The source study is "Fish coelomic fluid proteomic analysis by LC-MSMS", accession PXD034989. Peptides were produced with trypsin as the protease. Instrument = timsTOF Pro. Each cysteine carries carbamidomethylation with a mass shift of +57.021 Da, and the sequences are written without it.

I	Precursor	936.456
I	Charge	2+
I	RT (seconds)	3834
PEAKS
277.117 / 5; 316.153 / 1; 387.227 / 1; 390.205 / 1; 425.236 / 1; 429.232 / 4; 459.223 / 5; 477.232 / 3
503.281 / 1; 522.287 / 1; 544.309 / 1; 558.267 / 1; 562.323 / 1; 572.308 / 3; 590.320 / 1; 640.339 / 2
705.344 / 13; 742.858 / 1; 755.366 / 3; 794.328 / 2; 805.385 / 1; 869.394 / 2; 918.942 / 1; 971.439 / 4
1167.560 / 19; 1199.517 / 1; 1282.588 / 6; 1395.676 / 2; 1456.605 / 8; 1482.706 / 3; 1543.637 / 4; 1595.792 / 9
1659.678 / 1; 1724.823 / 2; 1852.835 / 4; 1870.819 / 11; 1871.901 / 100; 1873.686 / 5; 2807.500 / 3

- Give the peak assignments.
  277.117 [b2], 390.205 [b3], 425.236 [internal LDPV], 429.232 [internal LSLD], 459.223 [b4-H2O], 477.232 [b4], 503.281 [y4], 562.323 [a5], 572.308 [b5-H2O], 590.320 [b5], 640.339 [y5], 705.344 [b6], 755.366 [y6], 971.439 [y8], 1167.560 [y10], 1282.588 [y11], 1395.676 [y12], 1482.706 [y13], 1595.792 [y14], 1724.823 [y15], 1871.901 [precursor]

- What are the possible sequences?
  1. FELSLDPVTDDHEVQK [confident, 99%]

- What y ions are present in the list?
  y4, y5, y6, y8, y10, y11, y12, y13, y14 and y15.